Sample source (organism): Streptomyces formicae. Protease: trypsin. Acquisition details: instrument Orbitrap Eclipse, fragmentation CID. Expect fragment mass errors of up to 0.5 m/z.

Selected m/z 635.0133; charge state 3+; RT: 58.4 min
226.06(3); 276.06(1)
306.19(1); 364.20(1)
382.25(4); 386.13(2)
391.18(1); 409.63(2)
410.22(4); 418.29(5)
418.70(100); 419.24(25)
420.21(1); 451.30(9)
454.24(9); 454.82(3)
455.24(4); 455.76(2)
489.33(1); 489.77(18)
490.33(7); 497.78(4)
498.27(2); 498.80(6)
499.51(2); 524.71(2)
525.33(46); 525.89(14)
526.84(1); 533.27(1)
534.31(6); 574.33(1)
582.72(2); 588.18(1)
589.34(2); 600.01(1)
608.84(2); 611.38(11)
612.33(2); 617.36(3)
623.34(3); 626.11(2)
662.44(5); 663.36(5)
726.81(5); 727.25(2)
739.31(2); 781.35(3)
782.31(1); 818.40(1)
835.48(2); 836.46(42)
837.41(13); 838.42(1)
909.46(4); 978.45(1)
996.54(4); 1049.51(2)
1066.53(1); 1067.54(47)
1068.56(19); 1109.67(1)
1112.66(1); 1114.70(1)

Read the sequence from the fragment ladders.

The precursor is at m/z 635.0133, its charge is 3+, and its neutral mass is 1902.018 Da.

y series, C-terminal end first, starting from the mass of water plus a proton (19.018):
y1 451.30: +432.28 = K(+304.21)
y2 611.38: +160.08 = C(+57.02)
y3 739.31: +127.93 = Q
y4 836.46: +97.15 = P
Subtracting the last y ion from MH+: 1066.57 = a gap, left open

Here is the b series, read from the N-terminus and starting from a proton (1.007):
b 781.35: +780.34 = a gap, left open
b 909.46: +128.11 = Q
b 996.54: +87.08 = S
b 1067.54: +71.00 = A

Partial sequence: [780.34]QSAPQC(+57.02)K(+304.21).

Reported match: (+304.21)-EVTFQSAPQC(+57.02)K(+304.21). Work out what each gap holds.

780.34 = (+304.21)-EVTF (calculated 780.434)
Peptide mass: 1902.017 Da (calculated).

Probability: 99%
Peak identities: y(1)+ (451.30) | y(1)++ (226.06) | y(2)+ (611.38) | y(3)+ (739.31) | y(4)+ (836.46) | y(4)++ (418.70) | y(5)++ (454.24) | y(6)++ (497.78) | b(4)+ (781.35) | b(5)+ (909.46) | b(6)+ (996.54) | b(6)++ (498.80) | b(7)+ (1067.54) | b(7)++ (534.31) | b(8)++ (582.72) | b(6)-H2O++ (489.77) | b(7)-H2O+ (1049.51) | b(7)-H2O++ (525.33) | y(2)+ isotope (612.33) | b(4)+ isotope (782.31) | y(4)+ isotope (837.41) | b(7)+ isotope (1068.56)